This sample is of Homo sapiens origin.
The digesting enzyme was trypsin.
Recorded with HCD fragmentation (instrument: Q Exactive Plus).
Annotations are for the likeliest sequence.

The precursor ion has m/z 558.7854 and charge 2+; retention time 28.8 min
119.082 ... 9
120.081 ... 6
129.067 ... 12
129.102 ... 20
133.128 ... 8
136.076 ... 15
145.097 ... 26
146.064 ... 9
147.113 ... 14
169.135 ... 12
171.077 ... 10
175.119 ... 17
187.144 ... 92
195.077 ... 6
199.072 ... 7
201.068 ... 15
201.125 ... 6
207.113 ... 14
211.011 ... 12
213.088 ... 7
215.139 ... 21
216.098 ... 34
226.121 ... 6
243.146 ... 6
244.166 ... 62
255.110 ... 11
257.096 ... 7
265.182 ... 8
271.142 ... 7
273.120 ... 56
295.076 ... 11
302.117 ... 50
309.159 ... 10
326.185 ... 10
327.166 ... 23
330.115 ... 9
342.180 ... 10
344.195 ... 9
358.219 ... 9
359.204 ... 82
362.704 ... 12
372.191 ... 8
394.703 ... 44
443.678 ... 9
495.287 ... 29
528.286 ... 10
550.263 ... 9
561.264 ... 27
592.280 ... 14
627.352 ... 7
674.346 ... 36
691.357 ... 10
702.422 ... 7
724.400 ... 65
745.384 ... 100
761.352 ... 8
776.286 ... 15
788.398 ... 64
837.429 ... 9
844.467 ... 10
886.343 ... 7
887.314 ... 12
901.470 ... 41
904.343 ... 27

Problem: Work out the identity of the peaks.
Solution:
- 175.119: y1
- 199.072: b2-NH3
- 216.098: b2
- 255.110: b3-H2O
- 271.142: int(NGV)
- 273.120: b3
- 342.180: y3-NH3
- 344.195: a4
- 359.204: y3
- 372.191: b4
- 561.264: y5
- 674.346: y6
- 745.384: y7
- 901.470: y9

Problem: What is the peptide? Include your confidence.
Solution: TNGVAISDPSR
Assignment confidence: 99%

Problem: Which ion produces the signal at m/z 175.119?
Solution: That's y1 at m/z 175.119, in other words the last residue (R), charge 1+.

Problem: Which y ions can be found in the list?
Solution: y1, y3, y5, y6, y7 and y9.